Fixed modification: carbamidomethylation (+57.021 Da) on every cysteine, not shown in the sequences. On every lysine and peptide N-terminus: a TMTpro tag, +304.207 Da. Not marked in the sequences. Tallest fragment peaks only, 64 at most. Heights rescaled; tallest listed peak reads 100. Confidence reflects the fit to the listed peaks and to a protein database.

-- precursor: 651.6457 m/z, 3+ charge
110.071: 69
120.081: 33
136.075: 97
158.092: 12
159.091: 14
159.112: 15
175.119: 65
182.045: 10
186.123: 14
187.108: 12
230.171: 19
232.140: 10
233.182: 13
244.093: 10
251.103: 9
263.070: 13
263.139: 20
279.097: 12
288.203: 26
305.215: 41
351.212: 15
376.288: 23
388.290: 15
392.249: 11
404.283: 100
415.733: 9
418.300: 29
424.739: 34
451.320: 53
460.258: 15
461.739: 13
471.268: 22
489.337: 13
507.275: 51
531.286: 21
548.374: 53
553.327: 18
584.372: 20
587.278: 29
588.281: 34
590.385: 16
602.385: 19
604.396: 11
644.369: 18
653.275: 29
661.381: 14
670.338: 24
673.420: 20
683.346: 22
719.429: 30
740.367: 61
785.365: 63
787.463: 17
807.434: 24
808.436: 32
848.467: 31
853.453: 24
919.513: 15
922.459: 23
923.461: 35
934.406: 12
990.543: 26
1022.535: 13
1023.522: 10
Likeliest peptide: SDYDM[+15.9949]VDYLNELR
Confidence in the match: high
Calculated monoisotopic mass: 1951.9158 Da
Error: -0.3 ppm
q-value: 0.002
Source protein: Importin subunit beta-1 (KPNB1, Q14974)
Residues: 750-762
Species: Homo sapiens
Precursor neutral mass: 1951.915 Da
Ion assignments: 136.075 [immonium Y], 175.119 [y1], 785.365 [b4], 507.275 [b2], 305.215 [intact tag], 288.203 [y2], 807.434 [y6], 670.338 [b3], 922.459 [y7], 531.286 [y4], 644.369 [y5], 461.739 [y7(2+)], 158.092 [y1-NH3], 392.249 [b1]

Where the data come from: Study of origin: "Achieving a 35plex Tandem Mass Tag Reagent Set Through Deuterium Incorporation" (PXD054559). Origin (species): Homo sapiens. Recorded for this sample: material: cells. Peptides were produced with trypsin as the protease. Fragmentation: HCD.